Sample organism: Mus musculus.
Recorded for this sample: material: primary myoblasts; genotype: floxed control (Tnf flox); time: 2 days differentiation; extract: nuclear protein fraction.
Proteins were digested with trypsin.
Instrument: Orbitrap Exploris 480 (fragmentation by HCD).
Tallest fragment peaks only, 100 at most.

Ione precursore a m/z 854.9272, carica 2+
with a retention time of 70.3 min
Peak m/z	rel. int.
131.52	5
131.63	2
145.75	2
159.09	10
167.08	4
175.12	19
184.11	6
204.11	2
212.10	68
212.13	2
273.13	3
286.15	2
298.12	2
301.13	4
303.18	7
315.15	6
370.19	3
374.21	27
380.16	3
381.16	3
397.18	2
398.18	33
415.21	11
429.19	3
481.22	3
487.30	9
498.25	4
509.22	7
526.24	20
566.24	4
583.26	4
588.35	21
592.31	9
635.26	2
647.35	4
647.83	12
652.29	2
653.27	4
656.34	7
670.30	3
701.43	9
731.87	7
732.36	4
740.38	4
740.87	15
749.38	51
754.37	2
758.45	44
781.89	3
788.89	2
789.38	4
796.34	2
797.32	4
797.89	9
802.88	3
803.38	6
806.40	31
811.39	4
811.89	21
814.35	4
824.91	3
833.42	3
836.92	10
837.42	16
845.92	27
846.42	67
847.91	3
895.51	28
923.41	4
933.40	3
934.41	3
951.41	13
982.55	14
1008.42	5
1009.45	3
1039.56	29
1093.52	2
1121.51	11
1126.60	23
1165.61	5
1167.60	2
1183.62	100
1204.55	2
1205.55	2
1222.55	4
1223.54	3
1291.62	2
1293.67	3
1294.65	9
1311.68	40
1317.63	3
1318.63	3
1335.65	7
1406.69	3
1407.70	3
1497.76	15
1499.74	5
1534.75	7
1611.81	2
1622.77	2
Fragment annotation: 175.12 y1+ +R, 303.18 y2+ +Q, 374.21 y3+ +A, 487.30 y4+ +I, 588.35 y5+ +T, 701.43 y6+ +L, 758.45 y7+ +G, 895.51 y8+ +H, 982.55 y9+ +S, 1039.56 y10+ +G, 1126.60 y11+ +S, 1183.62 y12+ +G, 592.31 y12++, 1311.68 y13+ +Q, 656.34 y13++, 1497.76 y14+ +W, 749.38 y14++, 1611.81 y15+ +N, 806.40 y15++, 212.10 b2+ +PN, 398.18 b3+ +W, 526.24 b4+ +Q, 583.26 b5+ +G, 670.30 b6+ +S, 814.35 b8+ +GS, 951.41 b9+ +H, 1008.42 b10+ +G, 1121.51 b11+ +L, 1222.55 b12+ +T, 1335.65 b13+ +I, 1406.69 b14+ +A, 1534.75 b15+ +Q, 286.15 y2-NH3+, 1165.61 y12-H2O+, 1293.67 y13-H2O+, 1294.65 y13-NH3+, 647.83 y13-NH3++, 740.38 y14-H2O++, 740.87 y14-NH3++, 797.89 y15-NH3++, 381.16 b3-NH3+, 509.22 b4-NH3+, 566.24 b5-NH3+, 652.29 b6-H2O+, 653.27 b6-NH3+, 796.34 b8-H2O+, 797.32 b8-NH3+, 933.40 b9-H2O+, 1204.55 b12-H2O+, 1317.63 b13-H2O+, 184.11 a2+, 370.19 a3+, 498.25 a4+, 923.41 a9+, 1093.52 a11+, 845.92 parent-H2O++, 846.42 parent-NH3++, 273.13 int. NW-CO, 301.13 int. NW, 315.15 int. WQ, 429.19 int. NWQ, 159.09 immonium W, 1205.55 b12-H2O+ 13C, 1318.63 b13-H2O+ 13C, 1407.70 b14+ 13C
Candidates:
1. PNWQGSGSHGLTIAQR	0.99
Mods: none | Elemental formula: C73H113N25O23 | Mass error: -2.5 ppm | Intensity explained: 85% | Neutral mass: 1707.840 Da